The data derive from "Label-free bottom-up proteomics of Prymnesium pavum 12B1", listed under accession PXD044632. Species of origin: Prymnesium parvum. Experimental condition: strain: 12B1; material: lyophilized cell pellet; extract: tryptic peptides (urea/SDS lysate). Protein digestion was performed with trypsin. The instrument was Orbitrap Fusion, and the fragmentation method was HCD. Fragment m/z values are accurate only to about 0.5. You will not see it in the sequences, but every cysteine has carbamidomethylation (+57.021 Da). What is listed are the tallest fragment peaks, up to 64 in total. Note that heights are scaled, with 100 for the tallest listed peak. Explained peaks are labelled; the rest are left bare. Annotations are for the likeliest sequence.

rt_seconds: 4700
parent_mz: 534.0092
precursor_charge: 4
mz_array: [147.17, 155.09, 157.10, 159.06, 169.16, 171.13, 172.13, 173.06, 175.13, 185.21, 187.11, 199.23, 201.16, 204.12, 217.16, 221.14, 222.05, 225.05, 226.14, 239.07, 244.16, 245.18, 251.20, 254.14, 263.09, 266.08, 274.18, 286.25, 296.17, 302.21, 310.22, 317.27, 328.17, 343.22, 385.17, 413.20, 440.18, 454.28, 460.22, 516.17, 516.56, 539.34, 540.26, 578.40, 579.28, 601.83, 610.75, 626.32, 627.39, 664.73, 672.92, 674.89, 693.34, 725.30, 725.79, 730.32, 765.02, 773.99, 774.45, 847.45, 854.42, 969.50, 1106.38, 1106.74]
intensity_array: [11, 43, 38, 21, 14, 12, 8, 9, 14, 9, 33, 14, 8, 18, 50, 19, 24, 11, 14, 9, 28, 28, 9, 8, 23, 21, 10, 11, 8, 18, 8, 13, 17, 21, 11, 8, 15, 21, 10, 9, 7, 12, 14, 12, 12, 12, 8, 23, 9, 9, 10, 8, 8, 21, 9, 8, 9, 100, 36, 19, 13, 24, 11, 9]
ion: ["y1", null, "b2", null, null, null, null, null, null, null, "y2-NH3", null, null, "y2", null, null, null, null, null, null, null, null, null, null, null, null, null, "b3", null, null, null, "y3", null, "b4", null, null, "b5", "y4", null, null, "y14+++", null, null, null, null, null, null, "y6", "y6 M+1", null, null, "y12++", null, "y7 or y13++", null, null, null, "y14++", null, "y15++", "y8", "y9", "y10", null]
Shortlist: {"VGEGPFPTELHDEVGDHLGK": "almost certain, 99%"}
Mods: none | Formula: C94H141N25O32 | Monoisotopic mass: 2132.0174 Da | Cleavages seen: 14 of 19 | Protein's organism: Prymnesium parvum | Order not shown by the fragments: V1-G2, P7-T8, E9-L10, E13-V14, G15-D16